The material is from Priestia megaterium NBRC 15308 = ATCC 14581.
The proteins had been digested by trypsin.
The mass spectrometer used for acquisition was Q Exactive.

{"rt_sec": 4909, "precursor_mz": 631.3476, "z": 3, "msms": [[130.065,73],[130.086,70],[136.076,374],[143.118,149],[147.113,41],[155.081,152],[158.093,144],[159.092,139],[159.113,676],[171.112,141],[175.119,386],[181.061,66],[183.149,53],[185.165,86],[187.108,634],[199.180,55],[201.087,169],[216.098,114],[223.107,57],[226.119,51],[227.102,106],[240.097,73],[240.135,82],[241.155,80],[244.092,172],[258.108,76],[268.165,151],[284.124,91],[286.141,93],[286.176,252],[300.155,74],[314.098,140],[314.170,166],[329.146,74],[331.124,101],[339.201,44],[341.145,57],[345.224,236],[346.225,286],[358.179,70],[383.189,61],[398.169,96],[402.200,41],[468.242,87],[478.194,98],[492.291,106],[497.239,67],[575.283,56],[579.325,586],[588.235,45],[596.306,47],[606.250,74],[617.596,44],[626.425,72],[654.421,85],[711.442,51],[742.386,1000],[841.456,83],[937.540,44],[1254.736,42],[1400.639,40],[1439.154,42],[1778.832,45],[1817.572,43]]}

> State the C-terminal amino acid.
R, arginine.

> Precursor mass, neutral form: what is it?
With 1.00728 as the proton mass, (m/z − 1.00728) × 3 = 1891.021 Da.

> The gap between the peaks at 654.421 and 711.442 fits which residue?
The observed gap, 57.021, agrees with the residue mass of glycine (G), 57.021.

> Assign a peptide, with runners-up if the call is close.
KVAELIGPENVYSFGIR
Confidence in the match: 99%

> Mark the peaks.
175.119 (y1) | 345.224 (y3) | 492.291 (y4) | 579.325 (y5) | 742.386 (y6) | 841.456 (y7) | 654.421 (b6) | 711.442 (b7) | 937.540 (b9) | 158.093 (y1-NH3) | 626.425 (a6) | 268.165 (internal-IGP) | 284.124 (internal-GPE) | 300.155 (internal-VAE) | 314.170 (internal-AEL) | 341.145 (internal-PEN) | 398.169 (internal-YSF) | 497.239 (internal-VYSF) | 136.076 (immonium Y)

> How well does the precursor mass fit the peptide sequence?
Computed m/z 631.3474, giving +0.3 ppm error.

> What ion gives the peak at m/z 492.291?
The annotation at m/z 492.291 is y4, which stands for the last 4 residues (FGIR), charge 1+.